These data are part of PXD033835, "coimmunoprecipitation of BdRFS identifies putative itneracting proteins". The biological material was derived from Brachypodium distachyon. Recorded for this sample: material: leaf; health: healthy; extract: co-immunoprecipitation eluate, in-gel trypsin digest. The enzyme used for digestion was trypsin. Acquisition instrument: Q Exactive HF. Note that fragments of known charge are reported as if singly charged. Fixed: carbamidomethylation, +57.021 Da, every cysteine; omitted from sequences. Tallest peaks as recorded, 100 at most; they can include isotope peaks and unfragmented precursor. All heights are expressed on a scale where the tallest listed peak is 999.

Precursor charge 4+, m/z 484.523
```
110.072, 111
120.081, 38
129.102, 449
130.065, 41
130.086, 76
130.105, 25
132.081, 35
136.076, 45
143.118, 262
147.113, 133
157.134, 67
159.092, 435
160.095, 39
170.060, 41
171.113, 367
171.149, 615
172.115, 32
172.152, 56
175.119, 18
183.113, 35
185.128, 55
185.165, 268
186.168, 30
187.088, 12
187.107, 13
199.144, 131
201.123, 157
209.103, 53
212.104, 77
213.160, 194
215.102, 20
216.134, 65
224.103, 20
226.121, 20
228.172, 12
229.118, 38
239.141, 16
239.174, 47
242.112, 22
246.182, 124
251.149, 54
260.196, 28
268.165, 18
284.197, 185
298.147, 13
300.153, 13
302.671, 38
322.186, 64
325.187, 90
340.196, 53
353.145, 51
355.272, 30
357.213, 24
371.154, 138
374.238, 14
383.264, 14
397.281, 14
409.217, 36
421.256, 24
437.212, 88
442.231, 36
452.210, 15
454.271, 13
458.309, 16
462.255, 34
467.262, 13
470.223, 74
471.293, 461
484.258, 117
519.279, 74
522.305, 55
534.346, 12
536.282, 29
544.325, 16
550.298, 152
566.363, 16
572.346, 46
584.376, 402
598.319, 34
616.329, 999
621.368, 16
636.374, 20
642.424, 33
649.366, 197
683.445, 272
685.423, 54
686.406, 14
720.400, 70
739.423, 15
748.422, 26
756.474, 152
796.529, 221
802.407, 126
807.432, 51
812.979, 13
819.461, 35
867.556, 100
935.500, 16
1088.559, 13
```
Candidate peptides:
1) VVDLAHLVASKWPGSEVK 99%
PTMs: none | Formula: C89H143N23O25 | Calculated monoisotopic mass: 1934.0625 Da | Matched intensity: 44% | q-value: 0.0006 | Protein match: Glyceraldehyde-3-phosphate dehydrogenase (LOC100829538, A0A0Q3LKL4) | Protein's organism: Brachypodium distachyon
Fragment assignments: 147.113: y1, 246.182: y2, 462.255: y4, 519.279: y5, 616.329: y6, 802.407: y7, 199.144: b2, 129.102: y1-H2O, 130.086: y1-NH3, 228.172: y2-H2O, 357.213: y3-H2O, 598.319: y6-H2O, 300.153: y6-NH3++, 536.282: y10-NH3++, 171.149: a2, 224.103: internal PGS-H2O, 242.112: internal PGS, 284.197: internal LVA, 322.186: internal LAH, 371.154: internal PGSE, 421.256: internal AHLV, 437.212: internal DLAH, 470.223: internal PGSEV, 110.072: imm. H, 159.092: imm. W, 130.105: y1-H2O isotope, 160.095: imm. W isotope, 172.152: a2 isotope